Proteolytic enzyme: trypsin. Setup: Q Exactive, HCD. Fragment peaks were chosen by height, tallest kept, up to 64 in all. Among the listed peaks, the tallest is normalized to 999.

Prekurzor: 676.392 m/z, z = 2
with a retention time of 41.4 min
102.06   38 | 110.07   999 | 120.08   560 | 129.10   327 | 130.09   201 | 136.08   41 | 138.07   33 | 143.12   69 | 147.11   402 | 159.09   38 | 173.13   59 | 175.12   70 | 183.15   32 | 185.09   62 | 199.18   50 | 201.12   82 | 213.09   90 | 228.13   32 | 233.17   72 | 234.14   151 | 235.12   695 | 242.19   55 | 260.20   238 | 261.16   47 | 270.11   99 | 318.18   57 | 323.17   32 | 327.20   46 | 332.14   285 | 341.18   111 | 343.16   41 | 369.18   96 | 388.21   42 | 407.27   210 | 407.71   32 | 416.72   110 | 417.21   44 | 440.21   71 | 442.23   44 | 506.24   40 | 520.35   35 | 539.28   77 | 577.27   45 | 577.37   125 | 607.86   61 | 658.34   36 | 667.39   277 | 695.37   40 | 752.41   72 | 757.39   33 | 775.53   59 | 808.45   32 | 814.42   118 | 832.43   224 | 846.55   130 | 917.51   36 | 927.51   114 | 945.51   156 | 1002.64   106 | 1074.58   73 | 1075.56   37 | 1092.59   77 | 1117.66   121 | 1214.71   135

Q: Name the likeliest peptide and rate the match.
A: HPDGVAVVGIFLK
Confidence: 99%
Other candidates: none

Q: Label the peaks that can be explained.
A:
mz,ion
147.11,y1
260.20,y2
407.27,y3
520.35,y4
577.37,y5
846.55,y8
1002.64,y10
1117.66,y11
1214.71,y12
607.86,y12 2+
235.12,b2
506.24,b5
577.27,b6
388.21,b8 2+
832.43,b9
416.72,b9 2+
945.51,b10
1092.59,b11
129.10,y1-H2O
130.09,y1-NH3
242.19,y2-H2O
332.14,b3-H2O
814.42,b9-H2O
407.71,b9-H2O 2+
927.51,b10-H2O
1074.58,b11-H2O
667.39,parent-H2O 2+
185.09,int PD-CO
213.09,int PD
228.13,int GVA
233.17,int IF-CO
261.16,int IF
270.11,int PDG
318.18,int GIF
327.20,int GVAV
343.16,int DGVA
369.18,int PDGV
440.21,int PDGVA
539.28,int PDGVAV
110.07,imm. H
120.08,imm. F

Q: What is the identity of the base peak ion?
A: The m/z 110.07 peak is imm. H, meaning the immonium ion of histidine.

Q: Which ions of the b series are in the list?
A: b2, b5, b6, b8, b9, b10 and b11.

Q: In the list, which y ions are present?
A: y1, y2, y3, y4, y5, y8, y10, y11 and y12.

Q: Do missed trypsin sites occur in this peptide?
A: No site was missed.